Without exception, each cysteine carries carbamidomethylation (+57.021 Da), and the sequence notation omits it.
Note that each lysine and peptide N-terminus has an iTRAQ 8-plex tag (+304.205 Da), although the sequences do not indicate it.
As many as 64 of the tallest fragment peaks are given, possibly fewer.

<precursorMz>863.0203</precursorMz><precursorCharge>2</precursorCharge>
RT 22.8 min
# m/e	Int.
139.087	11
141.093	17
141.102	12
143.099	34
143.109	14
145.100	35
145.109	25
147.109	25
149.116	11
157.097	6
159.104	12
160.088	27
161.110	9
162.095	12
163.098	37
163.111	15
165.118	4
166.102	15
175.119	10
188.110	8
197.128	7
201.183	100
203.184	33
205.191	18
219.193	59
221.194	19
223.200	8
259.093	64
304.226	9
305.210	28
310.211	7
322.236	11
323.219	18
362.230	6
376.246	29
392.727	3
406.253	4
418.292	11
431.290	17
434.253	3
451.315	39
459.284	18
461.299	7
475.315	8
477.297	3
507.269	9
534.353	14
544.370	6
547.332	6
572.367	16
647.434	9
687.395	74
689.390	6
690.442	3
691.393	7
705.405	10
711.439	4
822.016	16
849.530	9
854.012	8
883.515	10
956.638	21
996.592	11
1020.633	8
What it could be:
#1 TAIDPVIIM(ox)K (0.95)
Mods: oxidation on M9 | Theoretical neutral mass: 1724.0368 Da | Precursor mass error: -6.2 ppm | Bonds covered: 5 of 9 | Source protein: Ribose-5-phosphate isomerase A (rpiA, B0JM55) | Residues: 2-11 | Protein's organism: Microcystis aeruginosa | Observed mass: 1724.026 Da | Stretches of unproven order: I3-D4, P5-I7, I8-M9
Peaks accounted for:
687.40	b4-H2O
451.32	y1
305.21	whole tag
956.64	y6-CH4SO
459.28	b2-H2O
572.37	b3-H2O
534.35	y2-CH4SO
996.59	b7-H2O
705.41	b4
883.52	b6-H2O
647.43	y3-CH4SO
1020.63	y6
854.01	precursor-H2O 2+
406.25	b1
711.44	y3
477.30	b2

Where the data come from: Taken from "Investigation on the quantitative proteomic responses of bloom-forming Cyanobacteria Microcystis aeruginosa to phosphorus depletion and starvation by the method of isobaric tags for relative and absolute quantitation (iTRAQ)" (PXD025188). Taxon: Microcystis aeruginosa. Conditions of this sample: strain: FACHB-905; material: cells; medium: BG-11 with varied phosphorus; time: 7 days; mixed conditions: phosphorus 5.4 mg/L (2 replicates), 0.054 mg/L (3 replicates), 0 mg/L (3 replicates); fraction: SCX fraction 5. Digestion: trypsin. Which instrument and fragmentation? Q Exactive HF and HCD.